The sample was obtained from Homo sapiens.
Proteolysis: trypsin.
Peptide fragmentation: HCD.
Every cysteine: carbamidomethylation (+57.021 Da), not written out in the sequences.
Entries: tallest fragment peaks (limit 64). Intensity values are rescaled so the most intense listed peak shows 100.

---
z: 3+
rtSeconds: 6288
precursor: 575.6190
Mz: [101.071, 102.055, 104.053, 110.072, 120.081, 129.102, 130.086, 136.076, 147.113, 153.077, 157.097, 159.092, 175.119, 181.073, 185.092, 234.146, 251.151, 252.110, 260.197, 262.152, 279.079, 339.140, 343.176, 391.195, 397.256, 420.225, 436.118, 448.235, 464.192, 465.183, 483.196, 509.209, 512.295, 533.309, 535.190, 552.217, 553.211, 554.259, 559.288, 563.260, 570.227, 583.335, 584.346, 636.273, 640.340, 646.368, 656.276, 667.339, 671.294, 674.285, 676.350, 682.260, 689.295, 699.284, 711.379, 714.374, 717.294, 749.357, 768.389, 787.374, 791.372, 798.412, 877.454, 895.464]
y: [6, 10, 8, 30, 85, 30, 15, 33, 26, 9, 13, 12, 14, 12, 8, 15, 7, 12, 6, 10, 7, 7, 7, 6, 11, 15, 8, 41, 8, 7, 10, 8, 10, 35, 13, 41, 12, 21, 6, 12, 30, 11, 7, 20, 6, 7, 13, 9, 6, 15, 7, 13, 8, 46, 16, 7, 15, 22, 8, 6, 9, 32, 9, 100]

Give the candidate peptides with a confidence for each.
(carb)-HASSGSFLPSANEHLK, probability 0.99

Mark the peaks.
102.055 -> E immonium, 110.072 -> H immonium, 120.081 -> F immonium, 129.102 -> y1-H2O, 130.086 -> y1-NH3, 147.113 -> y1, 153.077 -> a1, 157.097 -> int PS-CO, 181.073 -> b1, 185.092 -> int PS, 251.151 -> int HL, 252.110 -> b2, 260.197 -> y2, 339.140 -> b3, 391.195 -> y7-NH3++, 397.256 -> y3, 448.235 -> y8++, 465.183 -> b5-H2O, 483.196 -> b5, 552.217 -> b6-H2O, 570.227 -> b6, 636.273 -> int PSANEH, 640.340 -> y5, 699.284 -> b7-H2O, 711.379 -> y6, 717.294 -> b7, 798.412 -> y7, 877.454 -> y8-H2O, 895.464 -> y8

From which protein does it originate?
Glutaredoxin-3 (GLRX3, O76003), residues 115 to 130.